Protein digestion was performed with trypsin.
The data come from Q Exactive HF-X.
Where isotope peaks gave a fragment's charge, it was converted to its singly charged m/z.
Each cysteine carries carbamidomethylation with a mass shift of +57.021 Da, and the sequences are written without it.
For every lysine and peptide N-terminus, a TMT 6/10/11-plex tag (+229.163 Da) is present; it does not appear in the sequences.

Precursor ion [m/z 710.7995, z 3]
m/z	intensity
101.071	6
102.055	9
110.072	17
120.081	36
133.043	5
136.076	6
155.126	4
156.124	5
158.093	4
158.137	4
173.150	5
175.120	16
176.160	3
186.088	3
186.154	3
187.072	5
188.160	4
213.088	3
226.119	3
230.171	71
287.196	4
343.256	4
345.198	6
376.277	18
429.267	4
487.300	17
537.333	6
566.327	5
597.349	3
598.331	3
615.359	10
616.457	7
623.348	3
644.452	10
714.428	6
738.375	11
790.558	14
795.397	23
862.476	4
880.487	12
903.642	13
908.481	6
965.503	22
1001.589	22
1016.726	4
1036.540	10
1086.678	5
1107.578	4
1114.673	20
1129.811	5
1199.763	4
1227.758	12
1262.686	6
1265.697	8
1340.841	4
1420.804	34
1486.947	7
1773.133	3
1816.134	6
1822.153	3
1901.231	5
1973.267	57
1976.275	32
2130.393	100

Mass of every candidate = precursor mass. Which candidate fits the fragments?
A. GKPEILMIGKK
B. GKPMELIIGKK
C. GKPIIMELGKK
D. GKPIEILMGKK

GKPMELIIGKK, labeled B. Matches (b and y ions) = 8 for A, 12 for B, 8 for C and 6 for D.

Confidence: 0.99
Assignments: y1 +K at 376.277, y3 +GK at 790.558, y4 +I at 903.642, y5 +I at 1016.726, y6 +L at 1129.811, y9 +PME at 1486.947, b1 +G at 287.196, b2 +K at 644.452, b5 +PME at 1001.589, b6 +L at 1114.673, b7 +I at 1227.758, b8 +I at 1340.841, a2 at 616.457, a6 at 1086.678, a7 at 1199.763, parent at 2130.393, imm E at 102.055, cleaved tag at 230.171